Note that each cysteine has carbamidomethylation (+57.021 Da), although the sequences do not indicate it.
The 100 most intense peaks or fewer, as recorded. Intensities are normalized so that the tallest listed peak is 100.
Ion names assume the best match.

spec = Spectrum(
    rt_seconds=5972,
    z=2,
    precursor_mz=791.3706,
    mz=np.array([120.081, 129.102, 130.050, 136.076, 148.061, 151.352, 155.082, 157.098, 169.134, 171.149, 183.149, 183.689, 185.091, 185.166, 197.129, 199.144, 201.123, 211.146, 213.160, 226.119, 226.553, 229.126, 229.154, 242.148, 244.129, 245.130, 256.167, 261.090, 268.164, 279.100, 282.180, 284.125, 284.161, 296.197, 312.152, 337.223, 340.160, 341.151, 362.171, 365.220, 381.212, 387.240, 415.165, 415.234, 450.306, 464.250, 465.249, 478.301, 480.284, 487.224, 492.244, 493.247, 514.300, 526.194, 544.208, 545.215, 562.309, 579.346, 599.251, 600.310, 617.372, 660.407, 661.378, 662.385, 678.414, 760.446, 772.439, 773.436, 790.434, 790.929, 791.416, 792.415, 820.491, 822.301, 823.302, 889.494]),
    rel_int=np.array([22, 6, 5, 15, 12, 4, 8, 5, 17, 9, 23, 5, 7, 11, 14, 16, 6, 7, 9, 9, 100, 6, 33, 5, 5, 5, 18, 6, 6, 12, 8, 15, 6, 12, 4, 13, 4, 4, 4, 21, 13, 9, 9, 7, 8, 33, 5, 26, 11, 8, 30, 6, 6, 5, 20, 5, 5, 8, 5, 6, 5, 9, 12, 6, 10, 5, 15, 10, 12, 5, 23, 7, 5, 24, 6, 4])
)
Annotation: 822.301 is y7, 120.081 is imm. F, 661.378 is b6, 279.100 is y2, 148.061 is y1, 387.240 is a4, 415.234 is b4, 261.090 is y2-H2O, 662.385 is b6 M+1, 823.302 is y7 M+1, 760.446 is b7, 562.309 is b5, 130.050 is y1-H2O
Candidate sequences:
* FGPIFVVPGEMEME	fairly high, 90%
PTMs: none | Molecular formula: C73H108N14O21S2 | Calculated monoisotopic mass: 1580.7255 Da | Intensity explained: 15% | Source protein: Probable butyrate kinase (buk, A0ABX5QPS0) | Location: 321-334 | Protein's organism: Fervidobacterium changbaicum | Peptide ends: one end was not made by the enzyme | Order taken from the database: F1-I4, P8-E12

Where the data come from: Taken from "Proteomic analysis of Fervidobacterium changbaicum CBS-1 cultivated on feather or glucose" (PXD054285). The sample material stems from Fervidobacterium changbaicum. Conditions of this sample: strain: CBS-1; genome: CP026721. Protein digestion was performed with trypsin. MS instrument: Orbitrap Exploris 480.